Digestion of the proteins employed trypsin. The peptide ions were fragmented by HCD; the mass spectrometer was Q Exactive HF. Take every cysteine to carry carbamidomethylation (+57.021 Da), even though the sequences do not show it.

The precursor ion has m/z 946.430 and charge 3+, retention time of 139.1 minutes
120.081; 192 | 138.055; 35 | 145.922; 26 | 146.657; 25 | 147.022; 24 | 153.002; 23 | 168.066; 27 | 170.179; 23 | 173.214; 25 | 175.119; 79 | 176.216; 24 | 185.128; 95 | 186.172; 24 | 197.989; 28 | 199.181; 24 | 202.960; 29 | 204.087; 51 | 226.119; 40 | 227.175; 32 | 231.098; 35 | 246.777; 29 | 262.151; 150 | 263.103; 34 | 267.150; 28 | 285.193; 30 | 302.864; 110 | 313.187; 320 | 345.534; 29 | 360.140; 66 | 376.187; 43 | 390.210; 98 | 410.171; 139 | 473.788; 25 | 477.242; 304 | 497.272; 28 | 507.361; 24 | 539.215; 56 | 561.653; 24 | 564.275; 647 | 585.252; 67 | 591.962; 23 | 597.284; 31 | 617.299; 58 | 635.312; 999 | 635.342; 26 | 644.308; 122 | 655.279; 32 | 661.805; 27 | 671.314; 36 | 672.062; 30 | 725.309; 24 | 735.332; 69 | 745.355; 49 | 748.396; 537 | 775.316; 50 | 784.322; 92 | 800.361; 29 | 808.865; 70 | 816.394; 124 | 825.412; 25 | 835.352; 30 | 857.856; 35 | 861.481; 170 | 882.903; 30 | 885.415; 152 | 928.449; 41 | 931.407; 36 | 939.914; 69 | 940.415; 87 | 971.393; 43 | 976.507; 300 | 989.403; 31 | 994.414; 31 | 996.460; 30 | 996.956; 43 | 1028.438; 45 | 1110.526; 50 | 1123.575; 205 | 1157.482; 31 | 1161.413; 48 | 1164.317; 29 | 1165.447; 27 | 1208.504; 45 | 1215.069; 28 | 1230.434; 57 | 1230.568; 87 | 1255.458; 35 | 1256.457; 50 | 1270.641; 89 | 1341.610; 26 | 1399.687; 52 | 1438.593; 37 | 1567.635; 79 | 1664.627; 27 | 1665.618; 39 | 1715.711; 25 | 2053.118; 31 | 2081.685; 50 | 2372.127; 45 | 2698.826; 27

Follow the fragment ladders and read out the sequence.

For precursor m/z 946.430 and charge 3+: neutral mass 2836.268 Da.

The y series goes from the C-terminus, and its starting value is water plus a proton (19.018):
y1 175.119: +156.101 = R
y2 262.151: +87.032 = S
y3 390.210: +128.059 = Q
y4 477.242: +87.032 = S
y5 564.275: +87.033 = S
y6 635.312: +71.037 = A
y7 748.396: +113.084 = L/I
y8 861.481: +113.085 = L/I
y9 976.507: +115.026 = D
y10 1123.575: +147.068 = F
y11 1270.641: +147.066 = F
y12 1399.687: +129.046 = E
From the final y ion to the whole peptide (MH+): 1437.59 = a gap (residues unknown)

b ladder, starting at 1.007 for a proton, read from the N-terminus:
b2 185.128: +184.121 = tentatively A + L/I, order unknown
b3 313.187: +128.059 = Q
b5 497.272: +184.085 = tentatively P + S, order unknown
b6 644.308: +147.036 = M(+15.99)
b7 745.355: +101.047 = T
b8 816.394: +71.039 = A
b? 1208.504: +392.110 = a gap (residues unknown)
b? 1438.593: +230.089 = tentatively E + T, or M + V, order unknown
b? 1567.635: +129.042 = E

That gives {184.121}Q{184.085}M(ox)TA{392.110}{230.089}EFFDLLASSQSR; these steps do not settle the rest. L stands for leucine or isoleucine, which have the same mass.

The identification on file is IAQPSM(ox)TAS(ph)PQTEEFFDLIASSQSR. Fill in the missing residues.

IA weighs 184.121, for the gap of 184.121.
PS weighs 184.085, for the gap of 184.085.
S(ph)PQ weighs 392.110, for the gap of 392.110.
TE weighs 230.090, for the gap of 230.089.
The peptide's calculated mass is 2836.263 Da.

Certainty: very strong, 99%
Assignments: 175.119: y_1, 262.151: y_2, 390.210: y_3, 477.242: y_4, 564.275: y_5, 635.312: y_6, 748.396: y_7, 861.481: y_8, 976.507: y_9, 1123.575: y_10, 1270.641: y_11, 1399.687: y_12, 185.128: b_2, 313.187: b_3, 497.272: b_5, 644.308: b_6, 745.355: b_7, 816.394: b_8, 1208.504: b_11, 1438.593: b_13, 1567.635: b_14, 617.299: y_6-H2O, 885.415: b_9-H3PO4, 1110.526: b_11-H3PO4, 285.193: a_3, 199.181: internal LI-CO, 226.119: internal QP, 227.175: internal LI, 231.098: internal TE, 263.103: internal FD, 360.140: internal TEE, 376.187: internal FDL, 410.171: internal FFD, 539.215: internal EFFD, 585.252: internal PQTEE, 120.081: imm(F)